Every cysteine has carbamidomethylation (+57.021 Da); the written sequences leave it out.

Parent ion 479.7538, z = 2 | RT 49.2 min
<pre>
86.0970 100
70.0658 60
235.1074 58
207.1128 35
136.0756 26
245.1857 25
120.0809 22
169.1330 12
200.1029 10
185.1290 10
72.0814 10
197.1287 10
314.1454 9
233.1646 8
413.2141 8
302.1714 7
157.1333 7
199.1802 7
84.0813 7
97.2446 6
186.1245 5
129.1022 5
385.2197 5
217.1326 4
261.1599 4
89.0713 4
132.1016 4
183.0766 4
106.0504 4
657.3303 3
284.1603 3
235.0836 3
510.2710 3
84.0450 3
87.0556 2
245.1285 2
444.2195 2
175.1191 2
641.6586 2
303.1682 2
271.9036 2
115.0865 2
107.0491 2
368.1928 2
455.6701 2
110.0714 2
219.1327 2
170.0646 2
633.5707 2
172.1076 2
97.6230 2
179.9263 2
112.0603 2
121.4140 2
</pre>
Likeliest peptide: AQNVPFPVS
Est. probability: 70%
Could also be: another sequence or form - 30%
Precursor neutral mass: 957.493 Da
Matched peaks:
<pre>
86.0970 100 = unassigned
70.0658 60 = immonium P
235.1074 58 = unassigned
207.1128 35 = unassigned
136.0756 26 = unassigned
245.1857 25 = unassigned
120.0809 22 = immonium F
169.1330 12 = unassigned
200.1029 10 = b2
185.1290 10 = unassigned
72.0814 10 = immonium V
197.1287 10 = unassigned
314.1454 9 = b3
233.1646 8 = unassigned
413.2141 8 = b4
302.1714 7 = y3
157.1333 7 = unassigned
199.1802 7 = unassigned
84.0813 7 = unassigned
97.2446 6 = unassigned
186.1245 5 = unassigned
129.1022 5 = unassigned
385.2197 5 = a4
217.1326 4 = unassigned
261.1599 4 = unassigned
89.0713 4 = unassigned
132.1016 4 = unassigned
183.0766 4 = b2-NH3
106.0504 4 = y1
657.3303 3 = b6
284.1603 3 = y3-H2O
235.0836 3 = unassigned
510.2710 3 = b5
84.0450 3 = immonium Q-NH3
87.0556 2 = immonium N
245.1285 2 = unassigned
444.2195 2 = unassigned
175.1191 2 = unassigned
641.6586 2 = unassigned
303.1682 2 = unassigned
271.9036 2 = unassigned
115.0865 2 = unassigned
107.0491 2 = unassigned
368.1928 2 = unassigned
455.6701 2 = unassigned
110.0714 2 = unassigned
219.1327 2 = unassigned
170.0646 2 = unassigned
633.5707 2 = unassigned
172.1076 2 = a2
97.6230 2 = unassigned
179.9263 2 = unassigned
112.0603 2 = unassigned
121.4140 2 = unassigned
</pre>

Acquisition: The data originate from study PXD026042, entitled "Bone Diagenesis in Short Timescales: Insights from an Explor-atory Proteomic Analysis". The sample was sourced from Rattus rattus. Sample details: material: limb bone; extract: acid-insoluble guanidine hydrochloride extract. enzyme=trypsin. Data acquired on Q Exactive HF.